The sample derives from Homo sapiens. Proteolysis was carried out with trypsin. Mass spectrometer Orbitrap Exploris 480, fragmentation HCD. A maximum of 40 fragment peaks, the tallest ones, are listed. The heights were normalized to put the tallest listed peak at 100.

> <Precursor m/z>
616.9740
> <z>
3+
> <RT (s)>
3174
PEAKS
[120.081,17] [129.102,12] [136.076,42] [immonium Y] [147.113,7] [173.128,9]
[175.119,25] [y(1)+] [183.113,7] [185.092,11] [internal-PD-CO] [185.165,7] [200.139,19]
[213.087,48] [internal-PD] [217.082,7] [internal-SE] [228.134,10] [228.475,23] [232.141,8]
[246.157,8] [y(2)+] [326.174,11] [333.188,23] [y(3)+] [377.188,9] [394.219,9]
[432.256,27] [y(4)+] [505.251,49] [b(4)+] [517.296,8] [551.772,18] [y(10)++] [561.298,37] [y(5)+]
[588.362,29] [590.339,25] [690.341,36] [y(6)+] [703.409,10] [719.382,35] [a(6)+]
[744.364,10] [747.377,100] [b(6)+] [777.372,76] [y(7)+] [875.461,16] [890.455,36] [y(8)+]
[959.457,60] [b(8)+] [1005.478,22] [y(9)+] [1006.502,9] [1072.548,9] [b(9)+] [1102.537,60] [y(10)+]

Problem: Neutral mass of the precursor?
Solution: 1847.900 Da; that is (m/z − 1.00728) times 3.

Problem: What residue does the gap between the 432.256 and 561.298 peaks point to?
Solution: The residue mass of glutamate (E) is 129.043, which matches the gap of 129.042.

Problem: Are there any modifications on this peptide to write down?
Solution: No.

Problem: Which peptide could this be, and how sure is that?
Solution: RGYQLEPDLSEEVSAR
Reliability: 99%

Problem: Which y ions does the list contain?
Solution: y1, y2, y3, y4, y5, y6, y7, y8, y9 and y10.

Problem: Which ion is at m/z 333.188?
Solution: You are looking at y(3)+ at m/z 333.188, which corresponds to the last 3 residues (SAR), charge 1+.

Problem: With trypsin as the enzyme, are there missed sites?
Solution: Yes, 1; the enzyme did not cut after R1.